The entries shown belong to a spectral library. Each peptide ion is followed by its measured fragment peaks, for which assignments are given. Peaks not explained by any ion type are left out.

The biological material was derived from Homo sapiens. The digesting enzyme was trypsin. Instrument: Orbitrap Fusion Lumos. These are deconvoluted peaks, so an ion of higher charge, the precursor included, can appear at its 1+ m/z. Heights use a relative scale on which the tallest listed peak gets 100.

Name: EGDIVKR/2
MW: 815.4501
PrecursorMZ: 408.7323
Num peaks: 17
159.077 2 a2
169.061 9 b2-H2O
175.119 30 y1
187.071 2 b2
228.171 3 internal-VK
284.088 14 b3-H2O
286.187 5 y2-NH3
302.099 10 b3
303.214 53 y2
385.256 6 y3-NH3
397.173 13 b4-H2O
402.282 100 y3
515.367 51 y4
613.367 3 y5-NH3
630.394 35 y5
642.345 3 b6
687.416 50 y6
Confidence: 99%

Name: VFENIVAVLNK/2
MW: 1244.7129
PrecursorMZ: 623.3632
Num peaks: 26
120.081 30 imm(F)
129.102 11 y1-H2O
147.113 10 y1
219.149 53 a2
228.134 5 internal-NI
244.093 3 internal-EN
247.144 37 b2
261.156 13 y2
270.180 3 internal-VAV
277.118 7 internal-FE
327.202 9 internal-NIV
374.240 19 y3
376.186 7 b3
391.160 3 internal-FEN
473.307 10 y4
490.229 8 b4
544.345 39 y5
575.320 6 a5
603.313 9 b5
643.413 64 y6
756.497 18 y7
870.539 53 y8
981.572 3 y9-H2O
982.563 8 y9-NH3
999.583 100 y9
1146.646 28 y10
Confidence: 99%

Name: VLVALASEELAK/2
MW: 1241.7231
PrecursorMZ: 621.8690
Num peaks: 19
129.102 8 y1-H2O
147.113 6 y1
171.112 4 internal-VA
185.128 4 internal-AL
185.165 43 a2
213.159 61 b2
218.150 4 y2
284.196 12 internal-LVA
312.227 21 b3
355.270 3 a4
383.265 10 b4
397.280 7 internal-LVAL
589.314 7 y5
676.349 27 y6
747.386 66 y7
860.469 66 y8
931.508 100 y9
1030.575 90 y10
1143.660 3 y11
Confidence: 99%

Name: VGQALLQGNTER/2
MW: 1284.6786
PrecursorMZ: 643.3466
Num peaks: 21
157.097 4 b2
175.119 4 y1
186.087 3 internal-GQ
257.124 7 internal-GQA
257.160 4 a3
285.155 36 b3
328.198 4 a4
356.192 18 b4
370.208 5 internal-GQAL
405.207 3 y3
441.282 8 a5
452.250 4 b5-NH3
469.277 13 b5
576.273 41 y5
582.362 6 b6
687.306 5 y6-NH3
704.331 64 y6
817.416 100 y7
930.499 63 y8
1001.536 49 y9
1186.615 12 y11
Confidence: 99%